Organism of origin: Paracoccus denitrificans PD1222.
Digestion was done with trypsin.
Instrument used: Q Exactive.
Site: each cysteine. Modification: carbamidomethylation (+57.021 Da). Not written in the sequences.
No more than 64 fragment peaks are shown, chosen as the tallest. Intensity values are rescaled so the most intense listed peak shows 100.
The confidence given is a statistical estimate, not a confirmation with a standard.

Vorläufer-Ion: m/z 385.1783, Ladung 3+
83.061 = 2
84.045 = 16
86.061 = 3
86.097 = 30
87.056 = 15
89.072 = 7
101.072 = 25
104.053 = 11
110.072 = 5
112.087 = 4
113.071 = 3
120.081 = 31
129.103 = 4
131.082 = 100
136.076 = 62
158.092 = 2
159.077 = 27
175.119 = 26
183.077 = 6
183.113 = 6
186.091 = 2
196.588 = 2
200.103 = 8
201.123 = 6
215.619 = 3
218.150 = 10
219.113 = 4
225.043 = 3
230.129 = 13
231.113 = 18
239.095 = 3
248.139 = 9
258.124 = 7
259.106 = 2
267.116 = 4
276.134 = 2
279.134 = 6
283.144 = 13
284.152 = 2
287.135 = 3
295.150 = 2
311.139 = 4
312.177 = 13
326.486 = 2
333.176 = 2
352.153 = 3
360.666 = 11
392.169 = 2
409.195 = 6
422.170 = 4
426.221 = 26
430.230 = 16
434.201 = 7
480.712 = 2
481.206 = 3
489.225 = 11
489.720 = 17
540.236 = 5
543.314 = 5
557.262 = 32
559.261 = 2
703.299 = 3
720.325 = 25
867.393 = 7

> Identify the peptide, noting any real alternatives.
SAQFYMNHR (high, 99%)

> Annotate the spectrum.
84.045 [imm Q-NH3]; 87.056 [imm N]; 101.072 [imm Q]; 104.053 [imm M]; 110.072 [imm H]; 112.087 [imm R-NH3]; 120.081 [imm F]; 131.082 [a2]; 136.076 [imm Y]; 158.092 [y1-NH3]; 159.077 [b2]; 175.119 [y1]; 200.103 [int. AQ]; 248.139 [int. QF-CO]; 276.134 [int. QF]; 279.134 [y4^2]; 283.144 [int. FY-CO]; 287.135 [b3]; 295.150 [y2-NH3]; 311.139 [int. FY]; 312.177 [y2]; 352.153 [y5-NH3^2]; 360.666 [y5^2]; 409.195 [y3-NH3]; 426.221 [y3]; 434.201 [b4]; 481.206 [b8-H2O^2]; 489.720 [y7-NH3^2]; 540.236 [y4-NH3]; 557.262 [y4]; 703.299 [y5-NH3]; 720.325 [y5]; 867.393 [y6]

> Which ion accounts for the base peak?
m/z 131.082 = a2; the first 2 residues (SA), charge 1+, minus CO.

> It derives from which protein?
Small ribosomal subunit protein uS2 (rpsB, A1B8E9), residues 91 to 99.

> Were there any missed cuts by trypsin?
Zero missed sites.